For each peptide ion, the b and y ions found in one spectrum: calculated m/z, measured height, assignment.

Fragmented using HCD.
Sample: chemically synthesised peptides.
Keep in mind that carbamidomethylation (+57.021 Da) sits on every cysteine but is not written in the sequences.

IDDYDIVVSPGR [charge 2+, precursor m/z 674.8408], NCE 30
175.119, 3 y1
229.118, 18 b2
329.193, 21 y3
344.145, 37 b3
416.225, 58 y4
507.209, 7 b4
515.294, 62 y5
614.362, 100 y6
622.235, 33 b5
727.446, 42 y7
735.320, 6 b6
834.388, 3 b7
842.473, 56 y8
1005.536, 19 y9
1120.563, 26 y10
1235.590, 21 y11

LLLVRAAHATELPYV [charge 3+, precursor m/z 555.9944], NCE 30
118.086, 27 y1
227.175, 4 b2
281.150, 5 y2
378.202, 7 y3
437.785, 5 b8++
473.303, 7 b9++
523.827, 12 b10++
588.348, 100 b11++
644.890, 78 b12++
693.417, 14 b13++
737.503, 2 b7
774.948, 5 b14++
874.562, 4 b8
945.599, 3 b9
1175.690, 2 b11
1288.774, 4 b12

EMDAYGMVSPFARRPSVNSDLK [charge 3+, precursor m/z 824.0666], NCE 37
147.113, 80 y1
260.197, 77 y2
261.090, 14 b2
376.117, 24 b3
447.154, 8 b4
576.299, 9 y5
695.383, 9 y12++
743.910, 11 y13++
762.399, 9 y7
787.426, 20 y14++
836.960, 14 y15++
859.452, 17 y8
902.480, 20 y16++
930.991, 100 y17++
1012.523, 65 y18++
1048.041, 41 y19++
1105.555, 45 y20++

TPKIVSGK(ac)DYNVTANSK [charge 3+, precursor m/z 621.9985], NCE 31
147.113, 10 y1
199.108, 8 b2
234.145, 17 y2
327.203, 14 b3
348.188, 21 y3
419.225, 27 y4
427.261, 11 b8++
440.287, 19 b4
484.774, 31 b9++
520.273, 100 y5
539.355, 29 b5
566.306, 3 b10++
619.341, 53 y6
623.327, 9 b11++
626.387, 13 b6
672.862, 8 b12++
683.409, 12 b7
733.384, 66 y7
833.444, 3 y15++
853.514, 18 b8
896.447, 23 y8
968.541, 48 b9
1011.474, 40 y9
1245.647, 4 b11

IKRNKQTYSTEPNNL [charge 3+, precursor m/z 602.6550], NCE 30
132.102, 6 y1
246.145, 7 y2
435.269, 3 b7++
457.241, 5 y4
516.801, 4 b8++
560.317, 5 b9++
610.841, 10 b10++
675.362, 100 b11++
723.889, 5 b12++
780.910, 34 b13++
837.932, 11 b14++
1349.717, 4 b11

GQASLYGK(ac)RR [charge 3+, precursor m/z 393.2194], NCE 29
175.119, 7 y1
186.087, 14 b2
279.677, 3 y4++
361.209, 17 y5++
417.751, 10 y6++
461.267, 40 y7++
496.785, 100 y8++

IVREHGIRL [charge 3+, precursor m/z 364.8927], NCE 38
132.102, 9 y1
213.160, 3 b2
288.203, 30 y2
298.187, 18 y5++
318.185, 3 b5++
346.696, 9 b6++
369.261, 17 b3
401.287, 15 y3
440.759, 21 y7++
458.309, 100 y4
481.288, 6 b8++
490.293, 91 y8++
498.303, 6 b4
595.367, 45 y5
692.384, 23 b6
724.410, 31 y6

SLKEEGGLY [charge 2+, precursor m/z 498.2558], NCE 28
182.081, 100 y1
201.123, 6 b2
295.165, 10 y2
329.218, 1 b3
351.177, 1 b7++
409.208, 1 y4
587.304, 6 b5
644.325, 3 b6
701.346, 41 b7
795.388, 35 y7
814.430, 51 b8
908.472, 1 y8